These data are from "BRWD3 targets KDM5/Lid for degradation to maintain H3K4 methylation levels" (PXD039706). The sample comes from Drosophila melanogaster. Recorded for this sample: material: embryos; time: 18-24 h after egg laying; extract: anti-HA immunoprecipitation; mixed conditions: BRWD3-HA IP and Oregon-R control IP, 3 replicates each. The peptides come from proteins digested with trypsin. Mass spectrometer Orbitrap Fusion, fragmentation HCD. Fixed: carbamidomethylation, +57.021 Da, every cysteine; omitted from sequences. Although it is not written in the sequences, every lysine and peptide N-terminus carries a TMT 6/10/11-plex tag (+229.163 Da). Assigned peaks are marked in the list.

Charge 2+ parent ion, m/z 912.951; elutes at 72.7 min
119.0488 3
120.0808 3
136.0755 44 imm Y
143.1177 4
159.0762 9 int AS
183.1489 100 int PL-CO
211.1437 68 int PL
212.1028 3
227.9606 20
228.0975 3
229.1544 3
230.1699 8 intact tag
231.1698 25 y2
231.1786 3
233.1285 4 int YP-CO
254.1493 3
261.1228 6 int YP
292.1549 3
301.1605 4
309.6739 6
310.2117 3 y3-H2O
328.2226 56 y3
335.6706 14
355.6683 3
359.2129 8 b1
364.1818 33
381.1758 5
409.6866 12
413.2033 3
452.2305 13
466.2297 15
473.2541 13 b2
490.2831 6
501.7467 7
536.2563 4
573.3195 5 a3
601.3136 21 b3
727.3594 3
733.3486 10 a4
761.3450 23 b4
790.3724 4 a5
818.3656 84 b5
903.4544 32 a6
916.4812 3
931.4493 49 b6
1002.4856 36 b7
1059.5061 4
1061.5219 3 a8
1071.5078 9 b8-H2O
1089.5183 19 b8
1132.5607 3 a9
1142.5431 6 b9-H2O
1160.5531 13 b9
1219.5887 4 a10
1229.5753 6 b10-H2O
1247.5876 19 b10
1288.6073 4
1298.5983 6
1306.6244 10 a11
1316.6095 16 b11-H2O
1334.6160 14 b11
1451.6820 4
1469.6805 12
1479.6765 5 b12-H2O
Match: ENQCGIASASSYPLV
Confidence: 0.99
Modified residues: only the fixed ones | Chemical formula: C75[13C]4H126N19[15N]O27S | Theoretical neutral mass: 1823.8927 Da | Explained intensity: 78% | Measured neutral mass: 1823.887 Da